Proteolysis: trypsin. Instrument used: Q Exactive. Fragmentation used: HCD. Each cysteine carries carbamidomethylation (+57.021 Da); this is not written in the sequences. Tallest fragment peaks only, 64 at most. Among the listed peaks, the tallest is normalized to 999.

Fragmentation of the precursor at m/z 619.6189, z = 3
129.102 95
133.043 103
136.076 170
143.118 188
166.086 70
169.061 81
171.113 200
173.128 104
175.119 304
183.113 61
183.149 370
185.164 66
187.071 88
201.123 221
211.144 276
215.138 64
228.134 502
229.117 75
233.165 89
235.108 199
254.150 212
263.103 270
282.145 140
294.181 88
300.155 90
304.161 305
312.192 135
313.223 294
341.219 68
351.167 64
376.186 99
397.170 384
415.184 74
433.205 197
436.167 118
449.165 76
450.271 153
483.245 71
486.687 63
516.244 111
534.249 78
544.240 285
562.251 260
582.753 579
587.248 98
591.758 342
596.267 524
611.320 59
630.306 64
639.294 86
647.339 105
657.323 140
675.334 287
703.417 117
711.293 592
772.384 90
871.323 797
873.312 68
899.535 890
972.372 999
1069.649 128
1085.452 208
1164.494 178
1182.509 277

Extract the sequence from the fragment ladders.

Precursor (3+) at m/z 619.6189: neutral mass 1855.835 Da.

y series read C-terminus first; origin at water plus a proton (19.018):
y1 175.119: +156.101 = R
y2 304.161: +129.042 = E
y3 433.205: +129.044 = E
y4 596.267: +163.062 = Y
y5 711.293: +115.026 = D
y6 871.323: +160.030 = C(+57.02)
y7 972.372: +101.049 = T
y8 1085.452: +113.080 = L/I
y9 1182.509: +97.057 = P
Gap between the last y ion and the whole peptide (MH+): 674.33 = a gap of unknown composition

Reading from the N-terminal end, the b series starts at a proton (1.007):
b? 187.071: +186.064 = a gap (could be W, or A + D, or E + G, in either order)
b? 300.155: +113.084 = L/I
b? 415.184: +115.029 = D
b? 562.251: +147.067 = F
b? 675.334: +113.083 = L/I
b? 772.384: +97.050 = P

Result: <186.064>LDFLPLTCDYEER, incomplete where a mass is shown. I and L are not distinguished.

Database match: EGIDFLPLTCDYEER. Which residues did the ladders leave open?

- EG: calculated 186.064, observed 186.064
The peptide's calculated mass is 1855.830 Da.

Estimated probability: 0.99
Fragment assignments: 175.12 -> y1, 304.16 -> y2, 433.21 -> y3, 596.27 -> y4, 711.29 -> y5, 871.32 -> y6, 436.17 -> y6^2+, 972.37 -> y7, 486.69 -> y7^2+, 1085.45 -> y8, 1182.51 -> y9, 591.76 -> y9^2+, 187.07 -> b2, 300.16 -> b3, 415.18 -> b4, 562.25 -> b5, 675.33 -> b6, 772.38 -> b7, 1164.49 -> y9-H2O, 582.75 -> y9-H2O^2+, 639.29 -> y10-H2O^2+, 169.06 -> b2-H2O, 282.15 -> b3-H2O, 397.17 -> b4-H2O, 544.24 -> b5-H2O, 657.32 -> b6-H2O, 647.34 -> a6, 143.12 -> internal-GI-CO, 171.11 -> internal-GI, 183.15 -> internal-LP-CO, 201.12 -> internal-ID-CO, 211.14 -> internal-LP, 215.14 -> internal-LT, 229.12 -> internal-ID, 235.11 -> internal-DF-CO, 263.10 -> internal-DF, 294.18 -> internal-PLT-H2O, 312.19 -> internal-PLT, 376.19 -> internal-IDF, 587.25 -> internal-PLTCD, 133.04 -> imm(C(cam)), 136.08 -> imm(Y)